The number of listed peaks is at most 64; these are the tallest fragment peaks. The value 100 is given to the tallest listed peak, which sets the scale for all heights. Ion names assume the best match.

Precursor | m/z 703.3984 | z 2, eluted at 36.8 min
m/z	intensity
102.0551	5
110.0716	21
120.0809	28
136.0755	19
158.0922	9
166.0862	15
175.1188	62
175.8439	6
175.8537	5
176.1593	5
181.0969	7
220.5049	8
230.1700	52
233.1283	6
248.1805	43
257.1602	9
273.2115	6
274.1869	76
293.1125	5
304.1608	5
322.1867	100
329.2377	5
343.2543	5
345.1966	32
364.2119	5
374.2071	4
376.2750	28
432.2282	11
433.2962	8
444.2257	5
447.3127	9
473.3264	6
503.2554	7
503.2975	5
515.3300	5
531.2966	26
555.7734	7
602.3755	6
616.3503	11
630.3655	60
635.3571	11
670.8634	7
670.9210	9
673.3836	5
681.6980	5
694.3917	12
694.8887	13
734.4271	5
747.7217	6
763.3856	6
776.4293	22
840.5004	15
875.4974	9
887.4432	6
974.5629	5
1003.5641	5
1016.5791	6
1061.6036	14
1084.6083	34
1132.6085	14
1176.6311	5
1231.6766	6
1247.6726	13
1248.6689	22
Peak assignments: 175.12 [y1], 274.19 [y2], 776.43 [y6], 875.50 [y7], 974.56 [y8], 1061.60 [y9], 345.20 [b1], 432.23 [b2], 531.30 [b3], 630.37 [b4], 840.50 [b6], 1003.56 [b7], 1132.61 [b8], 1231.68 [b9], 158.09 [y1-NH3], 257.16 [y2-NH3], 503.30 [a3], 694.39 [p-H2O(2+)], 694.89 [p-NH3(2+)], 293.11 [int(YE)], 374.21 [int(PIY)], 102.06 [immonium E], 136.08 [immonium Y], 230.17 [intact tag]
Proposed peptide: (tmt)-DSVVPIYEVR - 0.99
Chemical formula: C61[13C]4H105N14[15N]O19
Monoisotopic mass: 1404.7816 Da
Mass error: +0.5 ppm
Intensity explained: 50%
Bond coverage: 8 of 9
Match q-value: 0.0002
Organism: Oceanidesulfovibrio marinus
Precursor neutral mass: 1404.782 Da

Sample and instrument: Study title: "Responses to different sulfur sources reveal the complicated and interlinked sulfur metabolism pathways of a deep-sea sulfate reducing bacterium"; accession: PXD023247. Sample from Oceanidesulfovibrio marinus. The enzyme used for digestion was trypsin. Instrument = Q Exactive Plus; fragmentation = HCD.